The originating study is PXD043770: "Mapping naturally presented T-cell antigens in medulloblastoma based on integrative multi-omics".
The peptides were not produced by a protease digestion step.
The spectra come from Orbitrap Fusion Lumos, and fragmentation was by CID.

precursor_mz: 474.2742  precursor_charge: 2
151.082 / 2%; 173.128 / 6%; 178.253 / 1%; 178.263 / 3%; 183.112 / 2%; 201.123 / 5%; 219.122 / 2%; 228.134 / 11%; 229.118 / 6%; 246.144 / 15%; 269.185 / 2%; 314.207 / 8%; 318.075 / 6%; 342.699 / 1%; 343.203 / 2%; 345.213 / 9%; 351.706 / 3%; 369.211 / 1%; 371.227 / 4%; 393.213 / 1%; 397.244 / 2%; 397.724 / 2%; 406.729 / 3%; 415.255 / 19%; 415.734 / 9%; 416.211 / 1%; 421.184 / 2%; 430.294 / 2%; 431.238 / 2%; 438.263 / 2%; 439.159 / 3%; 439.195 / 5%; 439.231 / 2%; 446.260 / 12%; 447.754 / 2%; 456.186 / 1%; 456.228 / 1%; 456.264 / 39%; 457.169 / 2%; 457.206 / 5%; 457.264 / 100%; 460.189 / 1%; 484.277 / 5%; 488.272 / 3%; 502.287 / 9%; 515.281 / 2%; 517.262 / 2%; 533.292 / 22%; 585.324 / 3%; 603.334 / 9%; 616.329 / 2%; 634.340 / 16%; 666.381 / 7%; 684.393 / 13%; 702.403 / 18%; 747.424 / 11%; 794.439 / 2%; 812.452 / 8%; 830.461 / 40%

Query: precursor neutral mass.
Neutral mass = 2 × (m/z − 1.00728) = 946.534 Da.

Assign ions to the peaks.
246.144 → y2
345.213 → y3
446.260 → y4
533.292 → y5
634.340 → y6
747.424 → y7
201.123 → b2
314.207 → b3
415.255 → b4
502.287 → b5
603.334 → b6
702.403 → b7
830.461 → b8
228.134 → y2-H2O
229.118 → y2-NH3
515.281 → y5-H2O
616.329 → y6-H2O
183.112 → b2-H2O
397.244 → b4-H2O
484.277 → b5-H2O
585.324 → b6-H2O
684.393 → b7-H2O
812.452 → b8-H2O
173.128 → a2
416.211 → STVQ internal

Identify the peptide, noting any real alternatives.
SLLTSTVQV
Posterior probability: 0.99

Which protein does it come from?
Sp110 nuclear body protein (SP110, Q9HB58), residues 215 to 223.

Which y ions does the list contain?
y2, y3, y4, y5, y6 and y7.

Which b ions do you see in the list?
b2, b3, b4, b5, b6, b7 and b8.